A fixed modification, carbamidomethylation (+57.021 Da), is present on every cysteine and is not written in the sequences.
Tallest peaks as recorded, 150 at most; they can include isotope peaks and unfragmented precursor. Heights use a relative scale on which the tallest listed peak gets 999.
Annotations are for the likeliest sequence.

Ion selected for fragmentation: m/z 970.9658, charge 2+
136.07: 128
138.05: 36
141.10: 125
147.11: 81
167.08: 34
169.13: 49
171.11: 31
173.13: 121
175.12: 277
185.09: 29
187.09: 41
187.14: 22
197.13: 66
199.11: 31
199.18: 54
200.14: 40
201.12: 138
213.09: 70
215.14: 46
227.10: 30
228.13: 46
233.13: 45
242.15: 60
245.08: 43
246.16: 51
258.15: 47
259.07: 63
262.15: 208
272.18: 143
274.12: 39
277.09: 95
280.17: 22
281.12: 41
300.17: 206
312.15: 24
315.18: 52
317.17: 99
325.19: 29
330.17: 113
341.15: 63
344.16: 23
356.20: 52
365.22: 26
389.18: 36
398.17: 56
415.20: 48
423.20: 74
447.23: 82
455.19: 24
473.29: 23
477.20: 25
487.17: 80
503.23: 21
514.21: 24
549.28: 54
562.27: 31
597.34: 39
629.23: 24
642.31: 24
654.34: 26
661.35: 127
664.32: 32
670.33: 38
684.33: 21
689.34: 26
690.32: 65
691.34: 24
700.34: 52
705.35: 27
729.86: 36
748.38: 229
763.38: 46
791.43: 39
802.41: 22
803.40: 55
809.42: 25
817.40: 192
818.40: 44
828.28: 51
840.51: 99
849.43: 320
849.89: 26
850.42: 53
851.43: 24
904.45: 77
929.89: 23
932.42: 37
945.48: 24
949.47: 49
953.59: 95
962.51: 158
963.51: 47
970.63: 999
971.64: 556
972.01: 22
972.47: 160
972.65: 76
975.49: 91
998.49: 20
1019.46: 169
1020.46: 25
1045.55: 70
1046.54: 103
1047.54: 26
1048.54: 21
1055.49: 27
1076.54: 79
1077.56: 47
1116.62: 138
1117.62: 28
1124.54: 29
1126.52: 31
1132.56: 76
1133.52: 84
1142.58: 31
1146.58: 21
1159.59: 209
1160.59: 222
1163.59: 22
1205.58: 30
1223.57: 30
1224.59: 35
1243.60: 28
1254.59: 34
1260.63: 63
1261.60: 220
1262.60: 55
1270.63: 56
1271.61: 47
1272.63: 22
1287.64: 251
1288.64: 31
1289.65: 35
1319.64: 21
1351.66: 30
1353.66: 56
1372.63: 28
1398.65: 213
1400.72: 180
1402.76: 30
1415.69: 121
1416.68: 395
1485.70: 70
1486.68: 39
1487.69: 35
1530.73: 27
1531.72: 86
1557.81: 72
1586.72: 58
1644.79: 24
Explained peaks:
- 175.12: y1
- 246.16: y2
- 473.29: y4
- 661.35: y6
- 748.38: y7
- 849.43: y8
- 962.51: y9
- 1351.66: y12
- 201.12: b2
- 330.17: b3
- 477.20: b4
- 945.48: y9-NH3
- 1045.55: y10-CH4SO
- 1159.59: y11-CH4SO
- 1205.58: y11-H2O
- 1287.64: y12-CH4SO
- 1400.72: y13-CH4SO
- 312.15: b3-H2O
- 700.34: b6-H2O
- 173.13: a2
- 850.42: y8 M+1
- 851.43: y8 M+2
- 963.51: y9 M+1
- 1288.64: y12-CH4SO M+1
- 1289.65: y12-CH4SO M+2
Peptide candidates:
1. TVEM[Oxidation]LQNM[Oxidation]ITSGMNIAR [98%]
Mods: oxidation on M4 and oxidation on M8
Theoretical neutral mass: 1939.9166 Da
Precursor error: +0.3 ppm
Bonds covered: 11 of 16
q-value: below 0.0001
Organism: Schistosoma mansoni
Stretches of unproven order: T1-V2, Q6-M8, G12-M13, N14-I15

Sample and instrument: Sample from Schistosoma mansoni. Recorded for this sample: material: male head; time: adult, 45 days after mouse infection; sex: male. Proteolytic enzyme: trypsin.